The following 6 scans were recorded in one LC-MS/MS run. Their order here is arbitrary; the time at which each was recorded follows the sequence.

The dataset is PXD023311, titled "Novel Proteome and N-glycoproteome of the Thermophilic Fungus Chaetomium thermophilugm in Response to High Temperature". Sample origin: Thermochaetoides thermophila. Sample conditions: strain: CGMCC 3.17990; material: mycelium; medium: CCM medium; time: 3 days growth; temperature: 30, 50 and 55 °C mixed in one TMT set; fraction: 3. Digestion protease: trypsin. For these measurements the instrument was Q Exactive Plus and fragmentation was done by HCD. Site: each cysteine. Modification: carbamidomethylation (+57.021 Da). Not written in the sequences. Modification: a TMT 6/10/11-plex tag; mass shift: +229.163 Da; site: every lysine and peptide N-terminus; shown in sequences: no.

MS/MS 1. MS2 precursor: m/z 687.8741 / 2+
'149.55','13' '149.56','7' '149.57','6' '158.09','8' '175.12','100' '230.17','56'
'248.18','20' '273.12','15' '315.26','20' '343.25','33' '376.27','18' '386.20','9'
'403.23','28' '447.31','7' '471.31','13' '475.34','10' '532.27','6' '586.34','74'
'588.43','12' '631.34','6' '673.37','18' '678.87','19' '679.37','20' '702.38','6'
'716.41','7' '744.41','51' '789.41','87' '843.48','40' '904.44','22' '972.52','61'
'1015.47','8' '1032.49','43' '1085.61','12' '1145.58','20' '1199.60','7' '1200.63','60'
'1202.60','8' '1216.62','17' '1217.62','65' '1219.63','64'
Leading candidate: LQDSAVELDR
Est. probability: 99%
Assignments:
'149.55','13'[unassigned] '149.56','7'[unassigned] '149.57','6'[unassigned] '158.09','8'[y1-NH3] '175.12','100'[y1] '230.17','56'[tag ion]
'248.18','20'[unassigned] '273.12','15'[y2-NH3] '315.26','20'[a1] '343.25','33'[b1] '376.27','18'[unassigned] '386.20','9'[y3-NH3]
'403.23','28'[y3] '447.31','7'[unassigned] '471.31','13'[b2] '475.34','10'[unassigned] '532.27','6'[y4] '586.34','74'[b3]
'588.43','12'[unassigned] '631.34','6'[y5] '673.37','18'[b4] '678.87','19'[prec-H2O^2] '679.37','20'[prec-NH3^2] '702.38','6'[y6]
'716.41','7'[a5] '744.41','51'[b5] '789.41','87'[y7] '843.48','40'[b6] '904.44','22'[y8] '972.52','61'[b7]
'1015.47','8'[y9-NH3] '1032.49','43'[y9] '1085.61','12'[b8] '1145.58','20'[unassigned] '1199.60','7'[unassigned] '1200.63','60'[b9]
'1202.60','8'[unassigned] '1216.62','17'[unassigned] '1217.62','65'[unassigned] '1219.63','64'[unassigned]
Recorded at 18.2 min

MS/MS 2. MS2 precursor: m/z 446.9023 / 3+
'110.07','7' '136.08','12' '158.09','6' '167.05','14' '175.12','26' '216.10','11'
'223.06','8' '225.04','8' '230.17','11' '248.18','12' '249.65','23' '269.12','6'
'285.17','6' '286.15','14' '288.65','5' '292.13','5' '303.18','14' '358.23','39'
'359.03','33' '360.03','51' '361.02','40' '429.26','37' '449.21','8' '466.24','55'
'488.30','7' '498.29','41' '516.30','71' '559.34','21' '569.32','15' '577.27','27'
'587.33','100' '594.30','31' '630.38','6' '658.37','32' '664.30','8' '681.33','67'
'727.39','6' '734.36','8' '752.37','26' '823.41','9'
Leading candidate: QASAASQYQR
Est. probability: 99%
Assignments:
'110.07','7'[unassigned] '136.08','12'[immonium Y] '158.09','6'[y1-NH3] '167.05','14'[unassigned] '175.12','26'[y1] '216.10','11'[int(SQ)]
'223.06','8'[unassigned] '225.04','8'[unassigned] '230.17','11'[tag ion] '248.18','12'[unassigned] '249.65','23'[unassigned] '269.12','6'[unassigned]
'285.17','6'[y2-H2O] '286.15','14'[y2-NH3] '288.65','5'[unassigned] '292.13','5'[int(QY)] '303.18','14'[y2] '358.23','39'[b1]
'359.03','33'[unassigned] '360.03','51'[unassigned] '361.02','40'[unassigned] '429.26','37'[b2] '449.21','8'[y3-NH3] '466.24','55'[y3]
'488.30','7'[a3] '498.29','41'[b3-H2O] '516.30','71'[b3] '559.34','21'[a4] '569.32','15'[b4-H2O] '577.27','27'[y4-NH3]
'587.33','100'[b4] '594.30','31'[y4] '630.38','6'[a5] '658.37','32'[b5] '664.30','8'[y5-NH3] '681.33','67'[y5]
'727.39','6'[b6-H2O] '734.36','8'[y6-H2O] '752.37','26'[y6] '823.41','9'[y7]
Recorded at 7.7 min

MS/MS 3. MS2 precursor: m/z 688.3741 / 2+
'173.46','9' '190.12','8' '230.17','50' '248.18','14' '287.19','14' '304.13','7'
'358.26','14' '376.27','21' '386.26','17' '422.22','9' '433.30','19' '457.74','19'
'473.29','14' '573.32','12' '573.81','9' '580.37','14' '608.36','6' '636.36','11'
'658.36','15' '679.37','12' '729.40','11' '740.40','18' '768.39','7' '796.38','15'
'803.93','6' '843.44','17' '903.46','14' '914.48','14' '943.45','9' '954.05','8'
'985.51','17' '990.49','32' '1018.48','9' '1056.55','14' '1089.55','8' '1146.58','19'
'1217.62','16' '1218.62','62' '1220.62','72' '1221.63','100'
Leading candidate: GVSYCFGK
Est. probability: 99%
Assignments:
'173.46','9'[unassigned] '190.12','8'[unassigned] '230.17','50'[tag ion] '248.18','14'[unassigned] '287.19','14'[b1] '304.13','7'[unassigned]
'358.26','14'[a2] '376.27','21'[y1] '386.26','17'[b2] '422.22','9'[unassigned] '433.30','19'[y2] '457.74','19'[unassigned]
'473.29','14'[b3] '573.32','12'[unassigned] '573.81','9'[unassigned] '580.37','14'[y3] '608.36','6'[a4] '636.36','11'[b4]
'658.36','15'[unassigned] '679.37','12'[prec-H2O^2] '729.40','11'[unassigned] '740.40','18'[y4] '768.39','7'[a5] '796.38','15'[b5]
'803.93','6'[unassigned] '843.44','17'[unassigned] '903.46','14'[y5] '914.48','14'[unassigned] '943.45','9'[b6] '954.05','8'[unassigned]
'985.51','17'[unassigned] '990.49','32'[y6] '1018.48','9'[unassigned] '1056.55','14'[unassigned] '1089.55','8'[y7] '1146.58','19'[unassigned]
'1217.62','16'[unassigned] '1218.62','62'[unassigned] '1220.62','72'[unassigned] '1221.63','100'[unassigned]
Recorded at 20.3 min

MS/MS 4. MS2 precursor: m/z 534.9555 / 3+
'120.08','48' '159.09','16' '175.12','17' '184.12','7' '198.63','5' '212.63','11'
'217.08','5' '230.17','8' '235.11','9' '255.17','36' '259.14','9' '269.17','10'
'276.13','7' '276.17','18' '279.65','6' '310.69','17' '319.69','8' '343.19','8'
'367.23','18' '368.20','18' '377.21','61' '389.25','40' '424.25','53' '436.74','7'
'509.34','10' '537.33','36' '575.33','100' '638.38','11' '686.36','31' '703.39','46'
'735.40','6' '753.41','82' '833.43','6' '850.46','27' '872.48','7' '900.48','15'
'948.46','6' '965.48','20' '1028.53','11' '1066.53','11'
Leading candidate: HGLTDFQWLTR
Est. probability: 99%
Assignments:
'120.08','48'[immonium F] '159.09','16'[immonium W] '175.12','17'[y1] '184.12','7'[b1^2] '198.63','5'[unassigned] '212.63','11'[b2^2]
'217.08','5'[int(TD)] '230.17','8'[tag ion] '235.11','9'[unassigned] '255.17','36'[unassigned] '259.14','9'[y2-NH3] '269.17','10'[b3^2]
'276.13','7'[int(FQ)] '276.17','18'[y2] '279.65','6'[y4-NH3^2] '310.69','17'[b4-H2O^2] '319.69','8'[b4^2] '343.19','8'[y5-H2O^2]
'367.23','18'[b1] '368.20','18'[b5-H2O^2] '377.21','61'[b5^2] '389.25','40'[y3] '424.25','53'[b2] '436.74','7'[unassigned]
'509.34','10'[a3] '537.33','36'[b3] '575.33','100'[y4] '638.38','11'[b4] '686.36','31'[y5-NH3] '703.39','46'[y5]
'735.40','6'[b5-H2O] '753.41','82'[b5] '833.43','6'[y6-NH3] '850.46','27'[y6] '872.48','7'[a6] '900.48','15'[b6]
'948.46','6'[y7-NH3] '965.48','20'[y7] '1028.53','11'[b7] '1066.53','11'[y8]
Recorded at 26.6 min

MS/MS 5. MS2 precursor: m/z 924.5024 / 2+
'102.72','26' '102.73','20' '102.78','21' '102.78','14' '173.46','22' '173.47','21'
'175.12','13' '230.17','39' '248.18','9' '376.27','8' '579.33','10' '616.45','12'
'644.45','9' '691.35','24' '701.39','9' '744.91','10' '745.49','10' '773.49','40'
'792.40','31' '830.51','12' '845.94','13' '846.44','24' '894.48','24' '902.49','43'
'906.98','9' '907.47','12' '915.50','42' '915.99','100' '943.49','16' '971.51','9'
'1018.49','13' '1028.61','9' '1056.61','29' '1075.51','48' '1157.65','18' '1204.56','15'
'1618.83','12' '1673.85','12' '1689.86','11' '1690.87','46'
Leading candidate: GKEGPETPFSQGR
Est. probability: 99%
Assignments:
'102.72','26'[unassigned] '102.73','20'[unassigned] '102.78','21'[unassigned] '102.78','14'[unassigned] '173.46','22'[unassigned] '173.47','21'[unassigned]
'175.12','13'[y1] '230.17','39'[tag ion] '248.18','9'[unassigned] '376.27','8'[unassigned] '579.33','10'[b7^2] '616.45','12'[a2]
'644.45','9'[b2] '691.35','24'[y6] '701.39','9'[b9^2] '744.91','10'[b10^2] '745.49','10'[a3] '773.49','40'[b3]
'792.40','31'[y7] '830.51','12'[b4] '845.94','13'[unassigned] '846.44','24'[unassigned] '894.48','24'[unassigned] '902.49','43'[unassigned]
'906.98','9'[unassigned] '907.47','12'[unassigned] '915.50','42'[prec-H2O^2] '915.99','100'[prec-NH3^2] '943.49','16'[unassigned] '971.51','9'[unassigned]
'1018.49','13'[y9] '1028.61','9'[a6] '1056.61','29'[b6] '1075.51','48'[y10] '1157.65','18'[b7] '1204.56','15'[y11]
'1618.83','12'[unassigned] '1673.85','12'[unassigned] '1689.86','11'[unassigned] '1690.87','46'[unassigned]
Recorded at 13.7 min

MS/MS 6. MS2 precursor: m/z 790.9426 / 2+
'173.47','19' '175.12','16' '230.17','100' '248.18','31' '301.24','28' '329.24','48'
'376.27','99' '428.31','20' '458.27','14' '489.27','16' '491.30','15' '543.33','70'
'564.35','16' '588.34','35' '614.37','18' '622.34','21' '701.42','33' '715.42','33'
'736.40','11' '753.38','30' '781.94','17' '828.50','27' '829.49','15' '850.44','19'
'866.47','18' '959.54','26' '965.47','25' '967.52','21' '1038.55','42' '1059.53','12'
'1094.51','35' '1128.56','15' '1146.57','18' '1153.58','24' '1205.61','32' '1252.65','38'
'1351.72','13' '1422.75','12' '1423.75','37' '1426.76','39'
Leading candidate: VVDATLMMDK
Est. probability: 99%
Assignments:
'173.47','19'[unassigned] '175.12','16'[unassigned] '230.17','100'[tag ion] '248.18','31'[unassigned] '301.24','28'[a1] '329.24','48'[b1]
'376.27','99'[y1] '428.31','20'[b2] '458.27','14'[unassigned] '489.27','16'[unassigned] '491.30','15'[y2] '543.33','70'[b3]
'564.35','16'[unassigned] '588.34','35'[unassigned] '614.37','18'[b4] '622.34','21'[y3] '701.42','33'[unassigned] '715.42','33'[b5]
'736.40','11'[unassigned] '753.38','30'[y4] '781.94','17'[prec-H2O^2] '828.50','27'[b6] '829.49','15'[unassigned] '850.44','19'[unassigned]
'866.47','18'[y5] '959.54','26'[b7] '965.47','25'[unassigned] '967.52','21'[y6] '1038.55','42'[y7] '1059.53','12'[unassigned]
'1094.51','35'[unassigned] '1128.56','15'[unassigned] '1146.57','18'[unassigned] '1153.58','24'[y8] '1205.61','32'[b9] '1252.65','38'[y9]
'1351.72','13'[unassigned] '1422.75','12'[unassigned] '1423.75','37'[unassigned] '1426.76','39'[unassigned]
Recorded at 27.0 min